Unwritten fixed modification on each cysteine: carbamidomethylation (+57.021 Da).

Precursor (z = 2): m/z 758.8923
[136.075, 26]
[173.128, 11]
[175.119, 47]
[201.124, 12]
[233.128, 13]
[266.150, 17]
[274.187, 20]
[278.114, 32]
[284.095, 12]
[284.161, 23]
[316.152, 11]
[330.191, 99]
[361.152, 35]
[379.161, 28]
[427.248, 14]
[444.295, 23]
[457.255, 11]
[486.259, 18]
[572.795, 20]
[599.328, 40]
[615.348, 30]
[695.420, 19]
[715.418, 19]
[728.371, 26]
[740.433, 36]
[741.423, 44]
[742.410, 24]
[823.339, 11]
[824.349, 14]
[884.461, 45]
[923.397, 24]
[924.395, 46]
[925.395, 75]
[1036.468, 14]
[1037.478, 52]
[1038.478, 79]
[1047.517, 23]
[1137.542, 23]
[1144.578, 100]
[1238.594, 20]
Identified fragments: 136.075 is imm Y, 173.128 is a2, 175.119 is y1, 201.124 is b2, 284.161 is b3-H2O, 572.795 is y10++, 599.328 is y5, 728.371 is y6, 884.461 is y8, 1047.517 is y9, 1144.578 is y10
Possible sequences:
  LSTAPYGVEPQQAR - very strong, 99%
Elemental formula: C66H105N19O22
Mass error: +1.2 ppm
Cleavages seen: 7 of 13
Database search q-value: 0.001
From protein: tRNA pseudouridine synthase A (truA, P9WHP9)
Residues: 148-161
Species: Mycobacterium tuberculosis
Observed mass: 1515.770 Da

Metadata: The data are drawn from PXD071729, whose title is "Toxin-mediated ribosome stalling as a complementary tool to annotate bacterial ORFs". The sample under study is from Mycobacterium tuberculosis H37Rv. For digestion, trypsin was used. Recorded on Orbitrap Eclipse.